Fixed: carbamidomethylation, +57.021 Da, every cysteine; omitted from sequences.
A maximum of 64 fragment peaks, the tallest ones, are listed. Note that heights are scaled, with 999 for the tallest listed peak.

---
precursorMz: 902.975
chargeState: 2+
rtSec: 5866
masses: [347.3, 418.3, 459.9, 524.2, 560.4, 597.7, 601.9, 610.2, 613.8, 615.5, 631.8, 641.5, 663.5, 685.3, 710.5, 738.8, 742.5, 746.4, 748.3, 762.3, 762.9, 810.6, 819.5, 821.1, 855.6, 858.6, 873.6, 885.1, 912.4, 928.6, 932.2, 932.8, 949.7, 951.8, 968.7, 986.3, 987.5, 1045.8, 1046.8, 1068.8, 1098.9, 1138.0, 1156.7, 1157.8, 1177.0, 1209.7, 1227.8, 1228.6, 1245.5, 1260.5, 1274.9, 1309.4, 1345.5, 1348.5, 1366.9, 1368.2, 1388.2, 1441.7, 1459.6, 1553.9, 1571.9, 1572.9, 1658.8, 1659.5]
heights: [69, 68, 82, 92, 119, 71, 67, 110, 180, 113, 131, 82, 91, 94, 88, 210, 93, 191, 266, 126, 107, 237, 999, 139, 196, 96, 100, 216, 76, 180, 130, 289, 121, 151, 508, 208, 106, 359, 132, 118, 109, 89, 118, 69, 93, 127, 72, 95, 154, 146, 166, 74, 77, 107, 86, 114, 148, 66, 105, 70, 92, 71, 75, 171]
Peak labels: 347.3 y3+, 418.3 y4+, 560.4 y6+, 762.3 y8+, 819.5 y9+, 1045.8 y11+, 1366.9 y14+, 873.6 b7+, 986.3 b8+, 1245.5 b11+, 1571.9 b15+, 1658.8 b16+, 742.5 b6-H2O+, 968.7 b8-H2O+, 1227.8 b11-H2O+, 1228.6 b11-NH3+, 1441.7 b14-NH3+, 1553.9 b15-H2O+, 987.5 b8+ M+1, 1046.8 y11+ M+1, 1572.9 b15+ M+1
Match: YFQGTYLLGMAAAALSK (very high, 99%)
Molecular formula: C84H129N19O23S
Calculated mass: 1803.9229 Da
Cleavages seen: 10 of 16
Precursor neutral mass: 1803.935 Da

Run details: Sample details: material: root nodule bacteroids. Digestion of the proteins employed trypsin. For these measurements the instrument was LTQ Orbitrap and fragmentation was done by CID. Fragment masses are of low resolution, good to about 0.5 m/z.